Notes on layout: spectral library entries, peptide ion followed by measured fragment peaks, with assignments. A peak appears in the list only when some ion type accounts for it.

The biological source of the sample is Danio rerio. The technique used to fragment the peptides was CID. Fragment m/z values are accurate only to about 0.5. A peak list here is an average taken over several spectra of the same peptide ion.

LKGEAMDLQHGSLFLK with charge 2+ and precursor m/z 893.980
773.4; 1000 [y(14)++]
885.2; 972 [parent-H2O++]
801.2; 869 [y(7)]
745.2; 708 [b(7)]
986.4; 534 [b(9)]
1157.4; 495 [y(10)]
1359.6; 476 [y(12)]
664.2; 432 [y(6)]
1380.6; 420 [b(13)]
1545.6; 354 [y(14)]
858.4; 353 [b(8)]
630.2; 333 [b(6)]
407.2; 329 [y(3)]
1527.6; 314 [b(14)]
607.2; 281 [y(5)]
Confidence in the match: 99%